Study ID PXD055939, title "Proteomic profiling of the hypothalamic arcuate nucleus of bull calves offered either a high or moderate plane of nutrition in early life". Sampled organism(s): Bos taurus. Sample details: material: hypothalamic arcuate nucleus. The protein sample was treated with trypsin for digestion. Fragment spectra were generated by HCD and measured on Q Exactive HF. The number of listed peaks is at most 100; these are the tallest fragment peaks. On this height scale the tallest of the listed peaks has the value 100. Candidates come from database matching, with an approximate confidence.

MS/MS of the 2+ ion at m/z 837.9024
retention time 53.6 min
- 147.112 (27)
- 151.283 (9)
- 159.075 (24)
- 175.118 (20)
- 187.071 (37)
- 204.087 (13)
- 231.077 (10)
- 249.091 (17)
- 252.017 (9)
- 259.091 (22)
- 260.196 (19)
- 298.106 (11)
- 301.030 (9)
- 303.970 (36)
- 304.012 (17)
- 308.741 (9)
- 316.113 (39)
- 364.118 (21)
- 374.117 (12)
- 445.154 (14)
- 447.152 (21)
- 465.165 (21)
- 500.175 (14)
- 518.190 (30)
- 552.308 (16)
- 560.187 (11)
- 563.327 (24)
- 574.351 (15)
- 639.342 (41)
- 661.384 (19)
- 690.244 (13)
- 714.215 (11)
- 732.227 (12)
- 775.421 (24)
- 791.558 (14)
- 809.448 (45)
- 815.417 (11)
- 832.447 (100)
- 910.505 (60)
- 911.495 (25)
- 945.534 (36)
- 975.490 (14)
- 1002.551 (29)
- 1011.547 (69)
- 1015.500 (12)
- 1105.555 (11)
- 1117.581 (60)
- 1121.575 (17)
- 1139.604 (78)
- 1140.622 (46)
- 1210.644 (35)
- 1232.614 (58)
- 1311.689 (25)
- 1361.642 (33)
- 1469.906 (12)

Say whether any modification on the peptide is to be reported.
Yes. To be listed: oxidation on M3.

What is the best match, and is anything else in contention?
1. DTM[Oxidation]TAQTTGISTLYR, probability 99%

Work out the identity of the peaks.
[(175.118, "y1+"), (364.118, "b3+"), (447.152, "b4-H2O+"), (465.165, "b4+"), (518.190, "b5-H2O+"), (552.308, "y4+"), (639.342, "y5+"), (809.448, "y7+"), (910.505, "y8+"), (1011.547, "y9+"), (1121.575, "y10-H2O+"), (1139.604, "y10+"), (1210.644, "y11+"), (1311.689, "y12+")]
Probably mixed in: DAEEDDGLGNSSNLLK (2+, m/z 838.89): y1+ 147.112, b2+ 187.071, y2+ 260.196, b3+ 316.113, b4+ 445.154, y5+ 574.351, y6+ 661.384, b7+ 732.227, y8+ 832.447, y9+ 945.534, y10+ 1002.551, y11+ 1117.581, y12+ 1232.614